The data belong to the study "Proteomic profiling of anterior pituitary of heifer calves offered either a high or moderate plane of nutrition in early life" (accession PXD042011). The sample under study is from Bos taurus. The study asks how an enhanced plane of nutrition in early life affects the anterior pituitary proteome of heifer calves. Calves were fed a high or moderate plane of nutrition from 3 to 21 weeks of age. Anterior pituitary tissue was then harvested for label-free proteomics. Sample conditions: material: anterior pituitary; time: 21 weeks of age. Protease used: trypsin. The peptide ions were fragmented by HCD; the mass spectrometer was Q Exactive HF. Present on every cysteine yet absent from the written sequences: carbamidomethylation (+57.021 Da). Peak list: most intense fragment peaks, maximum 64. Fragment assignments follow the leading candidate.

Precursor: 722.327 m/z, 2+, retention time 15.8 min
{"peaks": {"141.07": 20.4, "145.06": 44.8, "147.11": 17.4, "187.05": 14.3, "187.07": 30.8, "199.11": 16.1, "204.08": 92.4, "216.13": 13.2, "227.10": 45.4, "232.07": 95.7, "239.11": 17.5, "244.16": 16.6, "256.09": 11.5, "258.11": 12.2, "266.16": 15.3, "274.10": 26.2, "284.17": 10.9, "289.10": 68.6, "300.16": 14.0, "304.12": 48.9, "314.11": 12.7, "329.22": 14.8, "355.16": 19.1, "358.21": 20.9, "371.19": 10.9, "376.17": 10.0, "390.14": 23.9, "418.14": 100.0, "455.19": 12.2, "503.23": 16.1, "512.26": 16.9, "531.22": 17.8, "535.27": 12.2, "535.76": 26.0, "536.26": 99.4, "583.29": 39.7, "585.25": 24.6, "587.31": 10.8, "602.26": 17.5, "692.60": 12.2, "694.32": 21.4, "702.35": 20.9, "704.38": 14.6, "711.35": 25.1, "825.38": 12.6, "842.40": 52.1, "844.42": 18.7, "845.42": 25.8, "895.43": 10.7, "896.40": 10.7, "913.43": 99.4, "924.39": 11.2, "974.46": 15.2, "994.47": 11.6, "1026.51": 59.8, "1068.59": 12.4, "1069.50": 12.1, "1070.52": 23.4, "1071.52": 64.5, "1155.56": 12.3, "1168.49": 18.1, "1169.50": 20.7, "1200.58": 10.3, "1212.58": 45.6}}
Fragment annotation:
b4+: 418.14
y8+: 913.43
b2+: 232.07
a2+: 204.08
b3+: 289.10
y9+: 1026.51
y7+: 842.40
y11+: 1212.58
y5+: 583.29
internal GE: 187.07
y6+: 711.35
a4+: 390.14
y6-NH3+: 694.32
b5+: 531.22
b6+: 602.26
y1+: 147.11
y4+: 512.26
a5+: 503.23
y2-H2O+: 266.16
internal GEI: 300.16
y10+: 1155.56
internal AGE: 258.11
y2+: 284.17
internal AGEI: 371.19
y8-NH3+: 896.40
Candidate: CAGEIAMQANNHK
Probability correct: 0.99
Runners-up: none found
Mods: only the fixed ones; Theoretical neutral mass: 1442.6395 Da; Bond coverage: 10 of 12; Measured neutral mass: 1442.639 Da; Order not shown by the fragments: C1-A2